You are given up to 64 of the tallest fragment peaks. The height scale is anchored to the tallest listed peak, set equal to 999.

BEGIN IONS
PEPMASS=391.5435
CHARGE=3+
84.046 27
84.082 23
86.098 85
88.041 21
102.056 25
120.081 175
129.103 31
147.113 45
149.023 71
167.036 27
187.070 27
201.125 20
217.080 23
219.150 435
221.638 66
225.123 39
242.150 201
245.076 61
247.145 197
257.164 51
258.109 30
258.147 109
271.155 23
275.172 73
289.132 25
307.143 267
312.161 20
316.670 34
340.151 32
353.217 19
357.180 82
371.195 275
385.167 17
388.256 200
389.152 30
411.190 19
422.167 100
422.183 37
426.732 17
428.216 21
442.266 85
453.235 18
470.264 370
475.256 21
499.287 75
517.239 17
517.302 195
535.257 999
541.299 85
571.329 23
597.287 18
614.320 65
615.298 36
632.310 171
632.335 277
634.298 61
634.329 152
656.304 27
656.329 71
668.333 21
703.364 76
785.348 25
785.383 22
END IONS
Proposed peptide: IQEVADELQK - firm
Modifications: none; Precursor error: +0.2 ppm; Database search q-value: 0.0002; Protein: ADP-ribosylation factor 4 (ARF4, P18085); Residues: 100-109; Taxon: Homo sapiens
Annotated peaks:
m/z 147.113: y1
m/z 275.172: y2
m/z 388.256: y3
m/z 517.302: y4
m/z 632.335: y5
m/z 316.670: y5^2
m/z 703.364: y6
m/z 242.150: b2
m/z 371.195: b3
m/z 470.264: b4
m/z 541.299: b5
m/z 656.329: b6
m/z 129.103: y1-H2O
m/z 257.164: y2-H2O
m/z 258.147: y2-NH3
m/z 499.287: y4-H2O
m/z 614.320: y5-H2O
m/z 615.298: y5-NH3
m/z 225.123: b2-NH3
m/z 453.235: b4-NH3
m/z 442.266: a4
m/z 357.180: int QEV
m/z 428.216: int QEVA
m/z 84.046: immonium E-H2O
m/z 84.082: immonium K-NH3
m/z 86.098: immonium L/I
m/z 102.056: immonium E

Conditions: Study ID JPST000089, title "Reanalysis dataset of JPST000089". Source species: Homo sapiens. Sample details: strain: TIG-120; material: dermal fibroblast cells. Proteolysis: trypsin. Instrument used: TripleTOF 5600.